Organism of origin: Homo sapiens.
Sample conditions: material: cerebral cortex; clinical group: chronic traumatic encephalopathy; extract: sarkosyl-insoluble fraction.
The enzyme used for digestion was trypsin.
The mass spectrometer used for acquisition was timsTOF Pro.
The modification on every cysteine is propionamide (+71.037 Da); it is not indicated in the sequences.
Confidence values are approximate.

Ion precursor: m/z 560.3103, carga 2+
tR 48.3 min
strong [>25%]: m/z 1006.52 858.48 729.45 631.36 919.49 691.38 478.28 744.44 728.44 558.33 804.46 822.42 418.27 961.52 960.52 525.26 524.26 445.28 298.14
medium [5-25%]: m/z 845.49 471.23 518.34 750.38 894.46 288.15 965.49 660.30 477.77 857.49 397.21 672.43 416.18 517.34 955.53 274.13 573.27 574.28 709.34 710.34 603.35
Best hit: ISDLCVALSK
Reliability: 99%
Chemical formula: C48H86N12O16S | Calculated monoisotopic mass: 1118.6005 Da | Mass error: +4.9 ppm | Bond coverage: 6 of 9 | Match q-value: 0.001 | Protein: Ubiquitin carboxyl-terminal hydrolase 11 (USP11, P51784) | Measured neutral mass: 1118.606 Da
Assignments: 288.15 -> a3, 298.14 -> b3-18, 418.27 -> y4, 517.34 -> y5, 691.38 -> y6, 804.46 -> y7, 919.49 -> y8, 1006.52 -> y9
Probable second peptide in the scan: SADTLWGIQK/2 at m/z 559.80, with 445.28 -> y4, 631.36 -> y5, 744.44 -> y6, 845.49 -> y7, 960.52 -> y8